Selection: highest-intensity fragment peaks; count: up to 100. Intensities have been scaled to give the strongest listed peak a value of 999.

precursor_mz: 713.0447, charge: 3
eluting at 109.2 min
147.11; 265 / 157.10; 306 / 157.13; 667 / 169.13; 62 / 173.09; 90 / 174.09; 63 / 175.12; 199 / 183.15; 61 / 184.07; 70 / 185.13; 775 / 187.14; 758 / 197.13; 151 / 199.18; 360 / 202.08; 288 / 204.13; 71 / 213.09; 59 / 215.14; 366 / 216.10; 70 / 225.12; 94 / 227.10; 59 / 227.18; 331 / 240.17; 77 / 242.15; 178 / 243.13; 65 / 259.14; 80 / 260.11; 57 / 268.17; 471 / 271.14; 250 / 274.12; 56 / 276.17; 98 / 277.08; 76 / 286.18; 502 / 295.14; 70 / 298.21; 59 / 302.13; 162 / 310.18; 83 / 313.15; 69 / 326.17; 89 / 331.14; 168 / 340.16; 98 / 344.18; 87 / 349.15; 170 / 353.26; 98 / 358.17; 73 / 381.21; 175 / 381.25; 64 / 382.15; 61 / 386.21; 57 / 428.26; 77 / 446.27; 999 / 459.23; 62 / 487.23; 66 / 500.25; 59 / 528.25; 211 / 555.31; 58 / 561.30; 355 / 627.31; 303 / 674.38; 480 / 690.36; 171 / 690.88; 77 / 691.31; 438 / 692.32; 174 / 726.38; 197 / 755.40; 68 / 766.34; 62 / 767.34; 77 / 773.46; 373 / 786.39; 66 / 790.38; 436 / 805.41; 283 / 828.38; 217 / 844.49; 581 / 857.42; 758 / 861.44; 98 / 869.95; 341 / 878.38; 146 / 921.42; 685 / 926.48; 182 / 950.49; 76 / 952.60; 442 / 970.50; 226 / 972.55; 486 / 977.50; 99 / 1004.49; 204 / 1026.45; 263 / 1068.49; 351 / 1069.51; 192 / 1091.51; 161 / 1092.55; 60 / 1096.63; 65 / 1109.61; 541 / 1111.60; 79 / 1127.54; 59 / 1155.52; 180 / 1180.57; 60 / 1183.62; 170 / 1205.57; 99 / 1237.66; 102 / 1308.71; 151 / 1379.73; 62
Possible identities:
* LATLETEAAQHQAVIDGLTR | secure, 99%
PTMs: none | Molecular formula: C91H153N27O32 | Monoisotopic mass: 2136.1175 Da | Precursor error: -2.4 ppm | Explained intensity: 42% | Cleavages seen: 16 of 19 | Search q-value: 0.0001 | Protein match: Protein phosphatase 1 regulatory subunit 21 (Ppp1r21, Q3TDD9)
What each peak is: {"y1": 175.12, "y2": 276.17, "y4": 446.27, "y5": 561.30, "y6": 674.38, "y7": 773.46, "y8": 844.49, "y9": 972.55, "y10": 1109.61, "y10^2": 555.31, "y11": 1237.66, "y12": 1308.71, "y13": 1379.73, "y13^2": 690.36, "y15^2": 805.41, "y16^2": 869.95, "y17^2": 926.48, "b2": 185.13, "b3": 286.18, "y2-NH3": 259.14, "y4-H2O": 428.26, "y16-NH3^2": 861.44, "b3-H2O": 268.17, "b4-H2O": 381.25, "a2": 157.13, "int AAQ": 271.14, "int TEA": 302.13, "int TLE-H2O": 326.17, "int TLE": 344.18}

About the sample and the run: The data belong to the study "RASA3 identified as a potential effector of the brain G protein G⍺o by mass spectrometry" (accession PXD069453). This one is from Mus musculus. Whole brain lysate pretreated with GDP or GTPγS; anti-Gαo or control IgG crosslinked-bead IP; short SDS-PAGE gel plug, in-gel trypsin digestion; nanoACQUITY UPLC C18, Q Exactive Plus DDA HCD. Sample conditions: material: whole brain lysate immunoprecipitate; treatment: anti-Gαo IP, GDP; dose: 100 µM nucleotide; extract: gel plug in-gel tryptic digest. The proteins underwent trypsin digestion. Which instrument? Q Exactive Plus.